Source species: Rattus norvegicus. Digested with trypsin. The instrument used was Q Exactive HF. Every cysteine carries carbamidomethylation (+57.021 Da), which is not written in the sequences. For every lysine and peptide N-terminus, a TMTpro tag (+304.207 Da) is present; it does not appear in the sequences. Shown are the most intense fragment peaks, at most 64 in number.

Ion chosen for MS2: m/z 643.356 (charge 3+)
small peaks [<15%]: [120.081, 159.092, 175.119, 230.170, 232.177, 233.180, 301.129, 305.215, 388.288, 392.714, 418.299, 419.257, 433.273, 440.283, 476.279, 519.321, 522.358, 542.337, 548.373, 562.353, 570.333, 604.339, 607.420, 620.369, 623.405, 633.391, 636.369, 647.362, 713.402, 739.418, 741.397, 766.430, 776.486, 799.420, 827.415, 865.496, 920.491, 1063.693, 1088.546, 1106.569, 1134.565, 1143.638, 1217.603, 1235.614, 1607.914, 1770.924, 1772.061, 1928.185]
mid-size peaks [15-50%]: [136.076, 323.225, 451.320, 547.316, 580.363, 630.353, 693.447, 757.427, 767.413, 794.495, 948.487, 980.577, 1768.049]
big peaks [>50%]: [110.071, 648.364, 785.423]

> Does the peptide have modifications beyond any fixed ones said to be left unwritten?
No, none.

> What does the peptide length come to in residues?
Length: 11 residues.

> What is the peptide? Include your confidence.
NGATHYWTLEK, 99%

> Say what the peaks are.
110.071 -> Imm-H; 648.364 -> b(4); 785.423 -> b(5); 451.320 -> y(1); 794.495 -> y(4); 757.427 -> a(5); 580.363 -> y(2); 693.447 -> y(3); 948.487 -> b(6); 630.353 -> b(4)-H2O; 547.316 -> b(3); 980.577 -> y(5); 136.076 -> Imm-Y; 767.413 -> b(5)-H2O; 305.215 -> intact tag; 920.491 -> a(6); 1217.603 -> b(8)-H2O; 1143.638 -> y(6); 159.092 -> Imm-W; 1235.614 -> b(8); 1134.565 -> b(7); 1106.569 -> a(7); 620.369 -> a(4); 562.353 -> y(2)-H2O; 476.279 -> b(2); 519.321 -> a(3); 419.257 -> b(1); 776.486 -> y(4)-H2O; 301.129 -> internal HY

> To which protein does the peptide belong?
Kinesin-like protein KIF1A (Kif1a, F1M4A4), residues 803 to 813.

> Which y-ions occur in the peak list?
y1, y2, y3, y4, y5 and y6.

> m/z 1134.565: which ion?
The ion at m/z 1134.565 is b(7), corresponding to the first 7 residues (NGATHYW), charge 1+.

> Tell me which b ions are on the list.
b1, b2, b3, b4, b5, b6, b7 and b8.